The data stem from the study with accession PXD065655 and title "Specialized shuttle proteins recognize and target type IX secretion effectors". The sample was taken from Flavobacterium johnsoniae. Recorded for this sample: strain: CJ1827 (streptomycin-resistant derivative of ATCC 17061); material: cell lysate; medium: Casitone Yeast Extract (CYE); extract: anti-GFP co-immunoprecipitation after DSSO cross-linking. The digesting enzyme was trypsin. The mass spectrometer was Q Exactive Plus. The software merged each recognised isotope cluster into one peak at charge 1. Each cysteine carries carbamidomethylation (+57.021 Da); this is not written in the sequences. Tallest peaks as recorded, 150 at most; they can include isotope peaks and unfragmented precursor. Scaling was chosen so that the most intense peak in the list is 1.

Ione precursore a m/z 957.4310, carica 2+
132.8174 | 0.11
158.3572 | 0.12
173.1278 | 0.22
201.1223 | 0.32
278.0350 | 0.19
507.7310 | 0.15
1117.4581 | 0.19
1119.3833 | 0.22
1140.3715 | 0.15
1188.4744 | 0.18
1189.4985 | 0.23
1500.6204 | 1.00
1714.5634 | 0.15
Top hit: TVVNPSQANDM(diox)SAYQEK
Posterior probability: 0.35
Not ruled out: another sequence or form (prob. 0.65)
Measured neutral mass: 1912.847 Da
Annotated peaks: a2 = 173.1278 | b2 = 201.1223 | y9 = 1117.4581 | y10 = 1188.4744 | b11 = 1189.4985 | y13 = 1500.6204